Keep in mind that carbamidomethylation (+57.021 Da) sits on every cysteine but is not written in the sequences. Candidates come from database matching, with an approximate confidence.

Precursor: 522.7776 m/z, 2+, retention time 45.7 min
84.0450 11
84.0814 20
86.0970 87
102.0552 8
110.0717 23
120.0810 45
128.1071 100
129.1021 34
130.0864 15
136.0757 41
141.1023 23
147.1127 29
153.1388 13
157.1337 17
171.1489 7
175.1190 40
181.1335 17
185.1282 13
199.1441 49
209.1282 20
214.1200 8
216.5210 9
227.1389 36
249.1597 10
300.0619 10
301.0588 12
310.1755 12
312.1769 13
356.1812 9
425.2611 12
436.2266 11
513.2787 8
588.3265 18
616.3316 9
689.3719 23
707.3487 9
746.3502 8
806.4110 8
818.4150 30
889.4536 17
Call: [Acetyl]-LAETYLHR
ID confidence: 85%
Mods: acetylation on the N-terminus
Molecular formula: C47H73N13O14
Precursor mass error: +0.6 ppm
Matched intensity: 62%
Backbone bonds with an ion: 7 of 7
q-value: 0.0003
Source protein: Probable ATP-dependent RNA helicase DDX6 (Ddx6, P54823)
Neutral mass: 1043.541 Da
What each peak is: a1 (128.11) | imm L/I (86.10) | a2 (199.14) | imm Y (136.08) | y1 (175.12) | b2 (227.14) | y6 (818.42) | y5 (689.37) | imm H (110.07) | b2-H2O (209.13) | y4 (588.33) | y7 (889.45) | y2 (312.18) | y3 (425.26) | imm E-H2O (84.05) | y7-H2O++ (436.23) | b3 (356.18) | imm E (102.06)

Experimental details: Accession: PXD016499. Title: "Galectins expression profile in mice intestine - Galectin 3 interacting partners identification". The biological source of the sample is Mus musculus. Experimental condition: strain: C57BL/6; material: jejunum enterocytes. The protein sample was treated with trypsin for digestion. These are HCD spectra.